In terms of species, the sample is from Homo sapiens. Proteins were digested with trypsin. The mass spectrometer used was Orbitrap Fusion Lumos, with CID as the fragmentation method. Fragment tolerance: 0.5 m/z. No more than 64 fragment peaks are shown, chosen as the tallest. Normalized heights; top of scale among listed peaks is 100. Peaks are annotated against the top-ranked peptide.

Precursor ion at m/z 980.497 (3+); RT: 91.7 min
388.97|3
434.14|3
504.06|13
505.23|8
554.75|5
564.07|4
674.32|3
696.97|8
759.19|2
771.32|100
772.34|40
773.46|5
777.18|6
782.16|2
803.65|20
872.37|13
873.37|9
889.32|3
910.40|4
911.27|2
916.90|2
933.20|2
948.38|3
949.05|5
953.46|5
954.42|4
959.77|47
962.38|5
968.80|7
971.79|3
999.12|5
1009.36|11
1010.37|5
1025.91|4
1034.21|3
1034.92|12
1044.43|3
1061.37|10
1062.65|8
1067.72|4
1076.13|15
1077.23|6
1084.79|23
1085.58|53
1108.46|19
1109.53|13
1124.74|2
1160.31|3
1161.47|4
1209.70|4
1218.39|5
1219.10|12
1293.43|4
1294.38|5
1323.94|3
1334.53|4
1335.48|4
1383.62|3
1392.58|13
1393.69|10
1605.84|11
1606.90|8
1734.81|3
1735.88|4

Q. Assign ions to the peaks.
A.
- 504.06: y4
- 674.32: y6
- 771.32: y7
- 872.37: y8
- 1334.53: y12
- 434.14: b1
- 782.16: b4
- 910.40: b5
- 1009.36: b6
- 1108.46: b7
- 1293.43: b9
- 1392.58: b10
- 696.97: b10(2+)
- 1605.84: b12
- 803.65: b12(2+)
- 1734.81: b13
- 1034.92: b16(2+)
- 1084.79: b17(2+)
- 1219.10: b20(2+)
- 1076.13: b17-H2O(2+)
- 772.34: y7 M+1
- 873.37: y8 M+1
- 911.27: b5 M+1
- 1010.37: b6 M+1
- 1109.53: b7 M+1
- 1335.48: y12 M+1
- 1393.69: b10 M+1
- 1606.90: b12 M+1

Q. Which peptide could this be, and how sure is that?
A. [+304.2071]-EFSNQVVGQVNVEM[+15.9949]DATPGIDLTR
Confidence in the match: 99%

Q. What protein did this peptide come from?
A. Keratin, type I cytoskeletal 13 (KRT13, P13646), residues 249 to 272.

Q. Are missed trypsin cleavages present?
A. No missed cleavages.

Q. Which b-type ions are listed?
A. b1, b4, b5, b6, b7, b9, b10, b12, b13, b16, b17 and b20.